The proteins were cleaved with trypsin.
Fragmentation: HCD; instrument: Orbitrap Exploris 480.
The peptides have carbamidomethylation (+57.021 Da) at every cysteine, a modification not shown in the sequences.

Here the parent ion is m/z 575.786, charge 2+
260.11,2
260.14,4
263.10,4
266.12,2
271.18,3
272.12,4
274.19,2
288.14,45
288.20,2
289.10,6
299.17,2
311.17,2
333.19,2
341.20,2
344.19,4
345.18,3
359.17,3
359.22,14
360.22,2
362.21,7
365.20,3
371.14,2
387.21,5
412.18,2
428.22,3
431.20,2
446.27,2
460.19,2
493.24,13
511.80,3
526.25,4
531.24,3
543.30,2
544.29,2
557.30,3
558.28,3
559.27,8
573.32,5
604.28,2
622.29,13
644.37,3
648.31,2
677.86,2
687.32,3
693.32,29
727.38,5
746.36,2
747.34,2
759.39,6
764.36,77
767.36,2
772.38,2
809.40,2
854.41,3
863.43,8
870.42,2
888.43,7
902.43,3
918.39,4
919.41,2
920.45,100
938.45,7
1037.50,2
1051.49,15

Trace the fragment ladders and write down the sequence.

Precursor record: m/z 575.786 | charge 2+ | neutral mass 1149.557 Da.

We read the y series from the C-terminus, starting from water plus a proton (19.018):
y 362.21: +343.19 = a gap that this step does not resolve
y 493.24: +131.03 = M
y 622.29: +129.05 = E
y 693.32: +71.03 = A
y 764.36: +71.04 = A
y 863.43: +99.07 = V
y 920.45: +57.02 = G
y 1051.49: +131.04 = M
End of the y ladder to MH+: 99.07 = V

From a start of one proton (1.007), the b ions read from the N-terminal end:
b 288.14: +287.13 = maybe M + R, or T + W; order not shown
b 387.21: +99.07 = V

These steps get as far as VMGVAAEM[gap 343.19], leaving the gaps open.

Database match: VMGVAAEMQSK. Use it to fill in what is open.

343.19: QSK, 343.186 by calculation
Total: 1149.552 Da calculated, 1149.557 Da from the precursor.

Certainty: almost certain
Interpreted peaks: 920.45 y9; 764.36 y7; 288.14 b3; 693.32 y6; 1051.49 y10; 493.24 y4; 622.29 y5; 863.43 y8; 362.21 y3; 387.21 b4; 526.25 y10 2+; 344.19 y3-H2O; 260.14 a3; 272.12 internal AAE; 345.18 y3-NH3; 902.43 y9-H2O; 260.11 internal MQ; 604.28 y5-H2O; 746.36 y7-H2O; 747.34 y7-NH3; 299.17 internal GVAA